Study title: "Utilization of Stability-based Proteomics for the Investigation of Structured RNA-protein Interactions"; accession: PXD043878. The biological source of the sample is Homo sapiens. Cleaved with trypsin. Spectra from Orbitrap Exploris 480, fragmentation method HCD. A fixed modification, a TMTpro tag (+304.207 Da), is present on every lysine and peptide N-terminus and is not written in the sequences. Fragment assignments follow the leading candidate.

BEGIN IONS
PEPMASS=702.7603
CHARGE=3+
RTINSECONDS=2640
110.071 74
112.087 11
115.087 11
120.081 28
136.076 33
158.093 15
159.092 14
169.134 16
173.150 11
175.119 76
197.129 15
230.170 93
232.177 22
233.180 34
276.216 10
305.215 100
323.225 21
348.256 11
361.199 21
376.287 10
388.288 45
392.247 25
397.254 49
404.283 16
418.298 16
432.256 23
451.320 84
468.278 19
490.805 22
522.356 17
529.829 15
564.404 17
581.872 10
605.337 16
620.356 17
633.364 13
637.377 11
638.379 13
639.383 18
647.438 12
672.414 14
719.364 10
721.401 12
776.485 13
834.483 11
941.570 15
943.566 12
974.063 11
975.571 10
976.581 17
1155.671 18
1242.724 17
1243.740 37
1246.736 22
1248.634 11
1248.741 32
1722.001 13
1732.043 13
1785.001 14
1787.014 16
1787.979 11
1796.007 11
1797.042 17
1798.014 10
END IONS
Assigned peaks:
whole tag	305.215
b1	392.247
y1	451.320
y2	564.404
b3	620.356
y3-CH4SO	647.438
b4	721.401
y4-CH4SO	776.485
b5	834.483
Candidate sequences:
1. SVETLKEM[+15.9949]IK (fairly high)
Modified residues: oxidation on M8
Theoretical neutral mass: 2105.2588 Da
Share of listed intensity explained: 20%
Bonds covered: 6 of 9
Protein match: Pyruvate kinase PKM (PKM, P14618)
Residues: 57-66
Precursor neutral mass: 2105.259 Da